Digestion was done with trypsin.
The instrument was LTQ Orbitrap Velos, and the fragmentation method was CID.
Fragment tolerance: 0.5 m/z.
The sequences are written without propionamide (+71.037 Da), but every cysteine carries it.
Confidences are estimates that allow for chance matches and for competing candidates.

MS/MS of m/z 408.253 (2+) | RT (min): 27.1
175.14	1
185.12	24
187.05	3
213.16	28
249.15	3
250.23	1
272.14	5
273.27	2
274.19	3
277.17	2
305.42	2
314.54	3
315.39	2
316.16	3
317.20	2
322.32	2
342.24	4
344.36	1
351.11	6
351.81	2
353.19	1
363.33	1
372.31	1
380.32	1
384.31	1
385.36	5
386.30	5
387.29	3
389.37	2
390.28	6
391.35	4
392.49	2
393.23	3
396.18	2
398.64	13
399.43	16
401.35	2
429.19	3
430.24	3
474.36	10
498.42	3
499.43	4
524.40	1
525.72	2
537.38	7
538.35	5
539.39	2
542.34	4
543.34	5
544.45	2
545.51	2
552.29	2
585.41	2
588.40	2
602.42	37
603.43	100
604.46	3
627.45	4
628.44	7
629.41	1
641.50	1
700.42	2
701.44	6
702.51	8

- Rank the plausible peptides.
  IVESLVR (99%)

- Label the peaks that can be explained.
  185.12 -> a2; 213.16 -> b2; 274.19 -> y2; 342.24 -> b3; 387.29 -> y3; 399.43 -> parent-H2O^2; 429.19 -> b4; 474.36 -> y4; 542.34 -> b5; 585.41 -> y5-H2O; 603.43 -> y5; 604.46 -> y5 isotope; 702.51 -> y6